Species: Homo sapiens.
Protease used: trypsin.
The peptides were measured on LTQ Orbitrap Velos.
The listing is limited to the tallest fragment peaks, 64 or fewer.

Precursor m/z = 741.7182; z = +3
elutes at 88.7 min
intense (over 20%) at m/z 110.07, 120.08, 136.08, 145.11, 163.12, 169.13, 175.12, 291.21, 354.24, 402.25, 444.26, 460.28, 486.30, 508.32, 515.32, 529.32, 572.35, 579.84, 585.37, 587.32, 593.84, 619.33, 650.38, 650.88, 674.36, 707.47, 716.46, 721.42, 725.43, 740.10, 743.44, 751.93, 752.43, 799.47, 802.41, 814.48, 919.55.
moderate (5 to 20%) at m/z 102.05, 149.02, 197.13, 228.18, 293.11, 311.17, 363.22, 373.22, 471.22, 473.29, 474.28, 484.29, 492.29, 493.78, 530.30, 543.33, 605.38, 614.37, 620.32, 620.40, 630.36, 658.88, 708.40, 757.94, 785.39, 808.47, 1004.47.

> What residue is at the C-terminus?
Arginine (R).

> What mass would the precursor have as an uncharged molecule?
2222.133 Da, obtained as 3 × (m/z − 1.00728).

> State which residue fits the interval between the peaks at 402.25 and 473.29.
It works out to 71.04, which fits alanine (A) (residue mass 71.04).

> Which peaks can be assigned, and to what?
102.05 immonium E; 136.08 immonium Y; 175.12 y1; 373.22 b2; 402.25 y4; 473.29 y5; 486.30 b3; 530.30 y6; 585.37 b4; 674.36 y8; 725.43 b6-H2O; 743.44 b6; 785.39 y9-NH3; 802.41 y9; 814.48 b7; 1004.47 y11

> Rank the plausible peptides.
(+144.10)-DLLVTGAYEISDQSGGAGGLR - high, 99%

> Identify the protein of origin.
Transmembrane emp24 domain-containing protein 10 (TMED10, P49755), residues 51 to 71.

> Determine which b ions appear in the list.
b2, b3, b4, b6 and b7.